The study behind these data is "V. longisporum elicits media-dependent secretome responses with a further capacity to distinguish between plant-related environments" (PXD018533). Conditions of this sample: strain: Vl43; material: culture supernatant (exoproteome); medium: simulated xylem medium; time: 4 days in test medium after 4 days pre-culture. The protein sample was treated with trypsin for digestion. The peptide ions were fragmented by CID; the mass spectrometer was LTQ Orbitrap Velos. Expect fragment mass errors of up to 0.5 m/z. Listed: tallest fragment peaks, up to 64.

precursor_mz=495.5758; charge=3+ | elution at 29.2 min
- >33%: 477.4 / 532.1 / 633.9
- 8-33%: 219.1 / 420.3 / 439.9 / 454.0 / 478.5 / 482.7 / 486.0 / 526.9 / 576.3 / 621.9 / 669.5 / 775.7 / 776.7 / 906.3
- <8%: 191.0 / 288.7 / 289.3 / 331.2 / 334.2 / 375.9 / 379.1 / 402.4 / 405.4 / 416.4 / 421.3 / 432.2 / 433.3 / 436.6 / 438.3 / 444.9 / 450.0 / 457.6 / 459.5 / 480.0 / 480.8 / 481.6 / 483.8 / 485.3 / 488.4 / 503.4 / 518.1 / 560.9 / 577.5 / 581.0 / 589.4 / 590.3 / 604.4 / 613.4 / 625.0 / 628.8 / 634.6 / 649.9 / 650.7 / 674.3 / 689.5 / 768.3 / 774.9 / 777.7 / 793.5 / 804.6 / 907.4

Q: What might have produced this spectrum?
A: FADVVSDHDPAVGR - high, 99%

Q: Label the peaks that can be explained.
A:
191.0  a2
219.1  b2
331.2  y3
334.2  b3
433.3  b4
477.4  y9(2+)
526.9  y10(2+)
532.1  b5
576.3  y11(2+)
633.9  y12(2+)
669.5  y13(2+)